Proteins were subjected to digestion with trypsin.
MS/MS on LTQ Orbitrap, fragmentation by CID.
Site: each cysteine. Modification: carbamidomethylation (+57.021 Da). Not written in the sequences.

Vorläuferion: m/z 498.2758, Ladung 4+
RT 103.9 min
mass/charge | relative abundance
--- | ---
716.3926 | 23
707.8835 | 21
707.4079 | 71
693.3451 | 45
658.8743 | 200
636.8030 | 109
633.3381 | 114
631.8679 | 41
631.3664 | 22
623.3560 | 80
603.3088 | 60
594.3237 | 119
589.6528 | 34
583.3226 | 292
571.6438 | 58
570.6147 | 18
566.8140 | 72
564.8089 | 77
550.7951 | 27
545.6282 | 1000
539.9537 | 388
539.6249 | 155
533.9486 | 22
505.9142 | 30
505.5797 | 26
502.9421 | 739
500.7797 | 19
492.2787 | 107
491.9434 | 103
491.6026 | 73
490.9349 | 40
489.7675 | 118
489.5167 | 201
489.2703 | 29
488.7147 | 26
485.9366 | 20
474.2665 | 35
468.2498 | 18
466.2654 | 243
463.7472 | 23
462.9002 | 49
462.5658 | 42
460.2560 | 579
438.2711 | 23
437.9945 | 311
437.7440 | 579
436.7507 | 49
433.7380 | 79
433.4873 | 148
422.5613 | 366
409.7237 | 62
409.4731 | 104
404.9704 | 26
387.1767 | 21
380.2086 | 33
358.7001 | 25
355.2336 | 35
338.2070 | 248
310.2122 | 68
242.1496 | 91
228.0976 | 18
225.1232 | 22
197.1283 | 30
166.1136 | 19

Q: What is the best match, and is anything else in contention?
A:
#1 ELLQQLHQQLVEAERR, 0.99

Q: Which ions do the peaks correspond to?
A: {"y2++": 166.11, "b2-H2O": 225.12, "internal LQ": 242.15, "b3-H2O": 338.21, "internal LLQ": 355.23, "y6++": 380.21, "y13++++": 409.47, "y13++++ 13C": 409.72, "y10+++": 422.56, "y7++": 436.75, "y14++++": 437.74, "y14++++ 13C": 437.99, "b4-H2O": 466.27, "y8++": 500.78, "y12+++": 502.94, "y13+++": 545.63, "b9-H2O++": 550.80, "y9++": 564.81, "y14+++": 583.32, "b5-H2O": 594.32, "y10++": 633.34, "b6-H2O": 707.41}